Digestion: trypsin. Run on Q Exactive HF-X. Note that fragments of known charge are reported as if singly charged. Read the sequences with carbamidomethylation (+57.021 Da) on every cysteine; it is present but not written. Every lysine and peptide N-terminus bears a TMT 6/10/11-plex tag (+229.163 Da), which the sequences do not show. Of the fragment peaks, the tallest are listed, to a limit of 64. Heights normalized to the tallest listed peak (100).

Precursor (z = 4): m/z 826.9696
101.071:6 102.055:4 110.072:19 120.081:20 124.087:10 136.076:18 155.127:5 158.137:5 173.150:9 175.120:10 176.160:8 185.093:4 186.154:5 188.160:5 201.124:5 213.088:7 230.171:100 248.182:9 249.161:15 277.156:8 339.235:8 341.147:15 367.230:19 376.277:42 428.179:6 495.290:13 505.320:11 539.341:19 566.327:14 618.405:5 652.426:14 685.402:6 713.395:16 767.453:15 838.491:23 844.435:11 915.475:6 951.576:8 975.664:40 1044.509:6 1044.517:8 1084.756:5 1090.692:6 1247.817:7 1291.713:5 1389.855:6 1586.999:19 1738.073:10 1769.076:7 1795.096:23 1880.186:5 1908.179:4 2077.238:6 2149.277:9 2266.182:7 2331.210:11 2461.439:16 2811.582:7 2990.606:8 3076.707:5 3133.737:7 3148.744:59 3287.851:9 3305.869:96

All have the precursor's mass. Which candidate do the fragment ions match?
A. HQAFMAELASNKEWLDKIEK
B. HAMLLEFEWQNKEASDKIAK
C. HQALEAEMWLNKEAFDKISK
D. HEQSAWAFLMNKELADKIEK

Candidate A. The b and y ions that match come to 15 for A, 2 for B, 4 for C and 6 for D.

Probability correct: 99%
Annotation:
mz,ion
230.171,whole tag
376.277,y1
975.664,y4
120.081,immonium F
110.072,immonium H
367.230,b1
713.395,b4
2461.439,y15
566.327,b3
495.290,b2
844.435,b5
505.320,y2
339.235,a1
1044.517,b7
1389.855,y7
2077.238,y11
1090.692,y5
915.475,b6
101.071,immonium Q
685.402,a4
618.405,y3
102.055,immonium E